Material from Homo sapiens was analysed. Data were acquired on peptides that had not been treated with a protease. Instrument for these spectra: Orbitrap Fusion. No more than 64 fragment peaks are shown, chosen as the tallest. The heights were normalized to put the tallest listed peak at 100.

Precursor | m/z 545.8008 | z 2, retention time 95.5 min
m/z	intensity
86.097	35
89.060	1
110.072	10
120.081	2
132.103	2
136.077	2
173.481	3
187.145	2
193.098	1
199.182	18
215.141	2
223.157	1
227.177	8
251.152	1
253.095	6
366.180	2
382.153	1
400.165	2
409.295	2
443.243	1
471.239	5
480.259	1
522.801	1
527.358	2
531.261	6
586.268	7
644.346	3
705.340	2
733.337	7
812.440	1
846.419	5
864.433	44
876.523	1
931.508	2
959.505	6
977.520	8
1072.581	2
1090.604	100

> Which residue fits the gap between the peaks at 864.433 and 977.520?
A difference of 113.087 is observed; it matches leucine or isoleucine (L/I), residue mass 113.084.

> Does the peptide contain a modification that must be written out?
Negative.

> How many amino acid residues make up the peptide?
Length: 9 residues.

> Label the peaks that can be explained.
132.103 (y1 +L), 531.261 (y4 +HDF), 644.346 (y5 +L), 864.433 (y7 +GY), 977.520 (y8 +L), 227.177 (b2 +LL), 812.440 (b7), 959.505 (b8 +F), 480.259 (b8 2+), 846.419 (y7-H2O), 199.182 (a2), 931.508 (a8), 1090.604 (precursor), 223.157 (int. LH-CO), 251.152 (int. LH), 253.095 (int. HD), 366.180 (int. LHD), 400.165 (int. HDF), 471.239 (int. GYLH), 86.097 (L/I immonium), 110.072 (H immonium), 120.081 (F immonium), 136.077 (Y immonium)

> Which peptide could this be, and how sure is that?
  LLGYLHDFL: near certain, 99%

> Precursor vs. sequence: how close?
We calculate m/z 545.8002, so the error is +1.1 ppm.

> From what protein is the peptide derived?
Mortality factor 4-like protein 2 (MORF4L2, Q15014), residues 252 to 260.

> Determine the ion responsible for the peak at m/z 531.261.
What appears at m/z 531.261 is y4, namely the last 4 residues (HDFL), charge 1+.

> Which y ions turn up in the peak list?
y1, y4, y5, y7 and y8.